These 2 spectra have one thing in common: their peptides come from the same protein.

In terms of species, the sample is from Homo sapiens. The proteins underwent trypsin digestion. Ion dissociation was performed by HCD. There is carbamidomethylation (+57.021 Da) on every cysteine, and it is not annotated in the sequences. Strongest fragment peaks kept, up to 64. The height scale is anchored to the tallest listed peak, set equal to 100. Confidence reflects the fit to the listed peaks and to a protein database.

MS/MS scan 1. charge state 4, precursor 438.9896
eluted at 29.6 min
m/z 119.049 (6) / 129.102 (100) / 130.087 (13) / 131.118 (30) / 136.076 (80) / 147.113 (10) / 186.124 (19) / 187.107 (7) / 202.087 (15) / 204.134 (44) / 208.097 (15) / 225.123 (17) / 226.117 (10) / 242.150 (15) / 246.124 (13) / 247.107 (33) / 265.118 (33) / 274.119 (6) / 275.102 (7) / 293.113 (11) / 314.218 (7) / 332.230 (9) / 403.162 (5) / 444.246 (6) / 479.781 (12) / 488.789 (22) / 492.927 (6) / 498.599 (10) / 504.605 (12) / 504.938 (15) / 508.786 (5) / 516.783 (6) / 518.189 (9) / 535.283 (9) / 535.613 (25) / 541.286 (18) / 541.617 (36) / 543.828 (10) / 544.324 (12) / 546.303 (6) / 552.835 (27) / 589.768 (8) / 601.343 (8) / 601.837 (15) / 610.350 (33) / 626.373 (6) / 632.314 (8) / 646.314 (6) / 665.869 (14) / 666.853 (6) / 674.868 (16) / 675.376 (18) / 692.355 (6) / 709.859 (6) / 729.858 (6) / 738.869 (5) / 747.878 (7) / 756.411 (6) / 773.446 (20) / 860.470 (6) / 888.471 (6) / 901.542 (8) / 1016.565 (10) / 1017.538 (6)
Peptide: LQYEDKFRNNLKGK (near certain, 99%)
Annotation: {"y1-H2O": 129.10, "y1-NH3": 130.09, "imm Y": 136.08, "y1": 147.11, "y2-H2O": 186.12, "y2-NH3": 187.11, "y2": 204.13, "b2-NH3": 225.12, "b2": 242.15, "y3-H2O": 314.22, "y3": 332.23, "y8(2+)": 488.79, "y12(3+)": 504.61, "y12(3+) isotope": 504.94, "y9-NH3(2+)": 544.32, "y9(2+)": 552.84, "y10-H2O(2+)": 601.34, "y10-NH3(2+)": 601.84, "y10(2+)": 610.35, "y11-H2O(2+)": 665.87, "y11(2+)": 674.87, "y11(2+) isotope": 675.38}

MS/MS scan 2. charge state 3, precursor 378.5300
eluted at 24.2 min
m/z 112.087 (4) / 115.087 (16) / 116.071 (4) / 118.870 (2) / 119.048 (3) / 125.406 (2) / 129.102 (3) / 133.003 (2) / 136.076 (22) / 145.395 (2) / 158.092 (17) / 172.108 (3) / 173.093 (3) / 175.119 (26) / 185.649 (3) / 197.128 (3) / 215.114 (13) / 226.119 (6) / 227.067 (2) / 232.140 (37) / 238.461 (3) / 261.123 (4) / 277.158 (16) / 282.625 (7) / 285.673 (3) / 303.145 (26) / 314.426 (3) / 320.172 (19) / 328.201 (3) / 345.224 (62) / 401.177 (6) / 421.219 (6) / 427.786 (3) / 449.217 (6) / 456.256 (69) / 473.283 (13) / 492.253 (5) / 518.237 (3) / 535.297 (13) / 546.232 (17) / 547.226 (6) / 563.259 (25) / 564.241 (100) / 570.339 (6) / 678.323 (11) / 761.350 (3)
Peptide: YRQ(deam)DPQLGR (very likely, 90%)
Annotation: {"imm R-NH3": 112.09, "imm Y": 136.08, "y1-NH3": 158.09, "y1": 175.12, "y2-NH3": 215.11, "internal-PQ": 226.12, "y2": 232.14, "y5-NH3(2+)": 277.16, "b4(2+)": 282.63, "y5(2+)": 285.67, "b2-NH3": 303.15, "b2": 320.17, "y3-NH3": 328.20, "y3": 345.22, "internal-RQ(deam)D": 401.18, "a3": 421.22, "b3": 449.22, "y4-NH3": 456.26, "y4": 473.28, "b4-H2O": 546.23, "b4": 564.24, "y5": 570.34}

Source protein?
Nucleotide exchange factor SIL1 (SIL1, Q9H173).

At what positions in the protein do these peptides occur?
LQYEDKFRNNLKGK (104-117), YRQDPQLGR (412-420).

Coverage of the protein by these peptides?
23/461 residues (5%).